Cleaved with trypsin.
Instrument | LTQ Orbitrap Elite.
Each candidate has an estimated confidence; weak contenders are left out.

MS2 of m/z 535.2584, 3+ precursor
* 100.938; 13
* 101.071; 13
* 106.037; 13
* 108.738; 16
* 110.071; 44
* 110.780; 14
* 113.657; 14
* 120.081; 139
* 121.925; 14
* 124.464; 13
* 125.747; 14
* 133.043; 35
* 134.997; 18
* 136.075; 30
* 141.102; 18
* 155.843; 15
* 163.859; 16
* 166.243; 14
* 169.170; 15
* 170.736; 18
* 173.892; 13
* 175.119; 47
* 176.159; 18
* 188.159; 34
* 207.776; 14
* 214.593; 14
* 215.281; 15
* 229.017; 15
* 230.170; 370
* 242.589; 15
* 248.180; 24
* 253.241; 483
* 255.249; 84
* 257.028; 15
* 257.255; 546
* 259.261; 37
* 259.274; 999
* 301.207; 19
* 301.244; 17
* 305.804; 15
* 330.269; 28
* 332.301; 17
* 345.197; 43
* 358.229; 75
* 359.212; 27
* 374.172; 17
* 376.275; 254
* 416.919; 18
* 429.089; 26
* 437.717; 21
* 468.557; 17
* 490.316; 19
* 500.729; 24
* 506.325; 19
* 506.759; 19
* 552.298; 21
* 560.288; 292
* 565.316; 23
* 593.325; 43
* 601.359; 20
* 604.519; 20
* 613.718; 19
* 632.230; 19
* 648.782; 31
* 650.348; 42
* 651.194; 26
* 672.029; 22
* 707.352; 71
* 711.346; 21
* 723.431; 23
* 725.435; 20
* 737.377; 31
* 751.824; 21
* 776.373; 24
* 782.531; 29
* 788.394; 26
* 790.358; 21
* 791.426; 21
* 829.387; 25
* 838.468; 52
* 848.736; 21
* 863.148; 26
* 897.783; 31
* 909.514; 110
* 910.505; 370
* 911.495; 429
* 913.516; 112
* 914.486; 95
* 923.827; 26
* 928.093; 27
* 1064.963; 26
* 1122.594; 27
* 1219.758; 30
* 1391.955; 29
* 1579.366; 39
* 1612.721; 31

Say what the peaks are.
376.275 y1 | 593.325 y3 | 650.348 y4 | 737.377 y5 | 358.229 b1 | 560.288 b3 | 707.352 b4 | 101.071 immonium Q | 120.081 immonium F | 133.043 immonium C(cam) | 230.170 cleaved tag

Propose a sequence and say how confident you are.
[TMT6plex]-QSDFC[Carbamidomethyl]SGGC[Carbamidomethyl]K[TMT6plex]
Probability correct: 99%

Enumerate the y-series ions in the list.
y1, y3, y4 and y5.